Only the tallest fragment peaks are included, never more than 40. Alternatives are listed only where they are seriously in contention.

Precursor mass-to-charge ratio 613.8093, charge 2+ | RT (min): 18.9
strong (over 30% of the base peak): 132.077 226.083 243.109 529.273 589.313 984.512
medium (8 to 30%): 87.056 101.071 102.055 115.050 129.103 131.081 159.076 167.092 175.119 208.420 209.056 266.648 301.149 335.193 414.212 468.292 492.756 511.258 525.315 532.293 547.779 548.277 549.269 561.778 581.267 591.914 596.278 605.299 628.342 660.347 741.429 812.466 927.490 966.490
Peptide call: NQGDALVH[Carbamidomethyl]STK
Reliability: very likely, 90%
Close rivals: -
Modified residues: carbamidomethylation on H8
Formula: C50H83N17O19
Calculated mass: 1225.6051 Da
Bond coverage: 7 of 10
Peak annotations:
mz,ion
87.056,a1
101.071,immonium Q
129.103,y1-H2O
226.083,b2-NH3
243.109,b2
335.193,y3
492.756,y9++
511.258,y4-H2O
529.273,y4
547.779,y10-H2O++
548.277,y10-NH3++
581.267,b6-H2O
605.299,precursor-NH3++
628.342,y5
741.429,y6
812.466,y7
927.490,y8
984.512,y9

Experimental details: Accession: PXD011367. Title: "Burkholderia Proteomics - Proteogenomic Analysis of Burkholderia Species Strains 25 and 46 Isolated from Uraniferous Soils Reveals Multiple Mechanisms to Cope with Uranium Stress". Sample origin: Burkholderia sp. H5.7(2011). Recorded for this sample: strain: SRS-46; genome: SAMN08567954; material: cells; treatment: untreated (no uranium); dose: 0 µM uranium; time: 1 day; medium: 4 M medium with 0.04% yeast extract. The enzyme used for digestion was trypsin. Spectra were acquired on Q Exactive.